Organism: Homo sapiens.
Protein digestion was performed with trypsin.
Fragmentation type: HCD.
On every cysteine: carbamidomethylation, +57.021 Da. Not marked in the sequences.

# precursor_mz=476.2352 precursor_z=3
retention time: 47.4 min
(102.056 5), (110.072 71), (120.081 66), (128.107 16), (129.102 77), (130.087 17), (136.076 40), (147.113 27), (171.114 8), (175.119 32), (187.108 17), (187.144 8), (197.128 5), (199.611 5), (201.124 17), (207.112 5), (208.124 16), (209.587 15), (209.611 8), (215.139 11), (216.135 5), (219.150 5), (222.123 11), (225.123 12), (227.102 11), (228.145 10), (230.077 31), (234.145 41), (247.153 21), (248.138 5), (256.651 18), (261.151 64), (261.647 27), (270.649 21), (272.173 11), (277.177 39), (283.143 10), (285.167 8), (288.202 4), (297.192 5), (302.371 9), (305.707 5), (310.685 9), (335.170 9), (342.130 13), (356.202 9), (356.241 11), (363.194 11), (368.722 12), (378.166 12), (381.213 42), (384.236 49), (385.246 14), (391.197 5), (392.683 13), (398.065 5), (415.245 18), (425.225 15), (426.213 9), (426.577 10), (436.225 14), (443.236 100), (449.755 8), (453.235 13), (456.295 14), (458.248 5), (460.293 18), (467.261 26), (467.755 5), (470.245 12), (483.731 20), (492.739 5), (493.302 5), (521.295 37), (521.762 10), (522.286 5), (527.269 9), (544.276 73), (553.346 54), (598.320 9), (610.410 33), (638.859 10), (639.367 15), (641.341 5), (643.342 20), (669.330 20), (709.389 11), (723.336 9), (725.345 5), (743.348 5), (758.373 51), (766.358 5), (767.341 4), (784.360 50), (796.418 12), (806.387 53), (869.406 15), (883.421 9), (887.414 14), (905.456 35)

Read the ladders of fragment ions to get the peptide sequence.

Neutral mass 1425.684 Da (precursor m/z 476.2352, 3+).

For the y series, read from the C-terminus and start from water plus a proton (19.018):
y1 147.113: +128.095 = K
y2 234.145: +87.032 = S
y3 381.213: +147.068 = F
y4 544.276: +163.063 = Y
y5 643.342: +99.066 = V
y6 758.373: +115.031 = D
y7 887.414: +129.041 = E
From the final y ion to the full peptide (MH+): 539.28 = a gap, left open

b ions: N-terminus first, starting mass one proton (1.007):
b2 228.145: +227.138 = possibly A + R, or L/I + N, or Q + V (order not shown)
b3 356.202: +128.057 = Q
b4 443.236: +87.034 = S
b6 669.330: +226.094 = possibly E + P (order not shown)
b7 784.360: +115.030 = D
b8 883.421: +99.061 = V

From b 443.236, y 887.414 and the neutral mass: 97.05 = P

What the steps support is (227.138 Da)QSPEDVYFSK; they leave the rest open.

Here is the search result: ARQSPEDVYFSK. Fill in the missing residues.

227.138: AR, 227.138 by calculation
Calculated mass 1425.689 Da; observed 1425.684 Da.

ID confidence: 99%
Annotated peaks: b4 (443.236); y1-H2O (129.102); y4 (544.276); imm(F) (120.081); y6 (758.373); b7 (784.360); y3 (381.213); y2 (234.145); imm(Y) (136.076); y1 (147.113); b5-H2O 2+ (261.647); b5 2+ (270.649); y5 (643.342); b6 (669.330); y8-H2O 2+ (483.731); y1-NH3 (130.087); b4-H2O (425.225); y7-H2O (869.406); y7 (887.414); b7 2+ (392.683); int PED (342.130); int DVY (378.166); b4 2+ (222.123); b2 (228.145); b4-NH3 (426.213); b3 (356.202); b8 (883.421); b6 2+ (335.170); a6 (641.341); b7-H2O (766.358); b5-H2O (522.286); y2-H2O (216.135); imm(E) (102.056); y8 2+ (492.739); b7-NH3 (767.341)